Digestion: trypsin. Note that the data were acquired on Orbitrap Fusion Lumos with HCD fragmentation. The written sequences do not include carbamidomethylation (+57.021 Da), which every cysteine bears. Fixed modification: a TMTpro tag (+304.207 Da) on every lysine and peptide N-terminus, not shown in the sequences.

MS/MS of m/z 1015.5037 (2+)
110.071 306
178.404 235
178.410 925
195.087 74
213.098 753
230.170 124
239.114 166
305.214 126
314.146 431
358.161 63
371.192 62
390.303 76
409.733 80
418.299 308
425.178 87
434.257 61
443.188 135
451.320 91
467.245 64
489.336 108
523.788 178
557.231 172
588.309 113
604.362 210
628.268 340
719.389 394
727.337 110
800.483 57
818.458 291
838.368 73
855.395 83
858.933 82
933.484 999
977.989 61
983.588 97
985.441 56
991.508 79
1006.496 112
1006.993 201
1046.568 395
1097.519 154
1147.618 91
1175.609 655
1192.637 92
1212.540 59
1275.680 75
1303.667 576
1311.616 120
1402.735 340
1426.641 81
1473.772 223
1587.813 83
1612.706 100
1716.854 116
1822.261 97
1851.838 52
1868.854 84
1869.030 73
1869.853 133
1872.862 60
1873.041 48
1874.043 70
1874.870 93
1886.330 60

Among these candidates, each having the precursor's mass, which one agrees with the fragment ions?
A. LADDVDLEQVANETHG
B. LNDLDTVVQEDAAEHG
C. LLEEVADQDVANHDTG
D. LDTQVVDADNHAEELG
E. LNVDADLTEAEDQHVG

LADDVDLEQVANETHG, choice A. In terms of matched b and y ions, the counts are 26 for A, 4 for B, 3 for C, 3 for D and 5 for E.

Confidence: very high, 99%
Labelled peaks: 213.10 (y(2)+); 314.15 (y(3)+); 443.19 (y(4)+); 557.23 (y(5)+); 628.27 (y(6)+); 727.34 (y(7)+); 855.40 (y(8)+); 1097.52 (y(10)+); 1212.54 (y(11)+); 1311.62 (y(12)+); 1426.64 (y(13)+); 1612.71 (y(15)+); 418.30 (b(1)+); 489.34 (b(2)+); 604.36 (b(3)+); 719.39 (b(4)+); 818.46 (b(5)+); 933.48 (b(6)+); 1046.57 (b(7)+); 1175.61 (b(8)+); 1303.67 (b(9)+); 1402.74 (b(10)+); 1473.77 (b(11)+); 1587.81 (b(12)+); 1716.85 (b(13)+); 977.99 (b(15)++); 195.09 (y(2)-H2O+); 425.18 (y(4)-H2O+); 838.37 (y(8)-NH3+); 390.30 (a(1)+); 1147.62 (a(8)+); 1275.68 (a(9)+); 1006.50 (parent-H2O++); 1006.99 (parent-NH3++); 239.11 (int(TH)); 358.16 (int(DLE)); 371.19 (int(LEQ)); 110.07 (H immonium); 305.21 (whole tag)